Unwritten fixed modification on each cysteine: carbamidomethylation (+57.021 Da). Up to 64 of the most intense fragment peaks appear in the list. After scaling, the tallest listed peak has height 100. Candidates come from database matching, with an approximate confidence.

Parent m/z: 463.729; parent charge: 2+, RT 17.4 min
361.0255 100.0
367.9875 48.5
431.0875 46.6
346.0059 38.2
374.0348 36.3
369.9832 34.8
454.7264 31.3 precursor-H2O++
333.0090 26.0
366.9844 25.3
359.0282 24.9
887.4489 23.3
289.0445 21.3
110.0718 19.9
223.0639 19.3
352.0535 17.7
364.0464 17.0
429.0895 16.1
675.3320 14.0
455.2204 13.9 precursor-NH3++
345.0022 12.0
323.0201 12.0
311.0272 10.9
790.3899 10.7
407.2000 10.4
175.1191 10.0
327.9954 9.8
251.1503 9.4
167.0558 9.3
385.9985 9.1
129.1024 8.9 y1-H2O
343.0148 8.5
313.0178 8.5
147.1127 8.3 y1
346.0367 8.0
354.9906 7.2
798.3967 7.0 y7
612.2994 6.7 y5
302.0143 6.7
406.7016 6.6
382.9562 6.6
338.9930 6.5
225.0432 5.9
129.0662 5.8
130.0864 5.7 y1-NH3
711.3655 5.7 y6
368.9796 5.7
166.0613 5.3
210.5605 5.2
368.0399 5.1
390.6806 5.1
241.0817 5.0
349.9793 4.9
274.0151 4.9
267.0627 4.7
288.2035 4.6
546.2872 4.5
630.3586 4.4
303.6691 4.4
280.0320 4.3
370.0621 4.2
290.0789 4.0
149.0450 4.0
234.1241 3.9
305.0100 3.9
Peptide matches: {"QSVSNLEK, carrying a sodium ion in place of a proton (+21.982 Da) at an undetermined site": 0.40}

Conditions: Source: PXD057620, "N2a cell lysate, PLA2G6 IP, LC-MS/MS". Origin (species): Mus musculus. Experimental condition: strain: N2a; material: cell lysate; treatment: PLA2G6 antibody pull-down; medium: DMEM with 10% fetal bovine serum; extract: co-immunoprecipitation, in-gel trypsin digest. Proteins were cut into peptides with trypsin. Instrument: Q Exactive, HCD.